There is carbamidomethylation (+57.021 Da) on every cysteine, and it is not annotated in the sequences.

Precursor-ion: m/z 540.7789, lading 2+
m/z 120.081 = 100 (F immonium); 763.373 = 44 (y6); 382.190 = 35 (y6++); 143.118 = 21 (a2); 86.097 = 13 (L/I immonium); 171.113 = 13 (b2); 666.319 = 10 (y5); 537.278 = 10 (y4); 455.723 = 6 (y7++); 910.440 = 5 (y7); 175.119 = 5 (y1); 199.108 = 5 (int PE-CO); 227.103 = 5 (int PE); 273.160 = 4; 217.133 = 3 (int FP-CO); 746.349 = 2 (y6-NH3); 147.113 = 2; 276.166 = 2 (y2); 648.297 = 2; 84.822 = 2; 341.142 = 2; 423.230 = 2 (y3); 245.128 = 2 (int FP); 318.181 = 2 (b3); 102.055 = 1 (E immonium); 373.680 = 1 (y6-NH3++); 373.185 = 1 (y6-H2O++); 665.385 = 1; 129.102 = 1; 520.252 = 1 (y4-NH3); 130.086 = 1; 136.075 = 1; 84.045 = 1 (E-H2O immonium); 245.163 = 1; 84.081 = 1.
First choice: GLFPENFTR, 99%
Mods: none
Formula: C50H73N13O14
Theoretical neutral mass: 1079.5400 Da
Precursor error: +3.0 ppm
Bond coverage: 7 of 8
Measured neutral mass: 1079.543 Da
Order not shown by the fragments: G1-L2

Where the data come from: Species sampled: Mus musculus. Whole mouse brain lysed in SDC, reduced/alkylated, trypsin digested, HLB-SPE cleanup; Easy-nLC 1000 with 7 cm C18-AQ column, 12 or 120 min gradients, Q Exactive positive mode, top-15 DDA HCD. Sample conditions: material: brain tryptic digest; dose: 500 ng peptide injected. Protein cleavage by trypsin. The peptide ions were fragmented by HCD; the mass spectrometer was Q Exactive.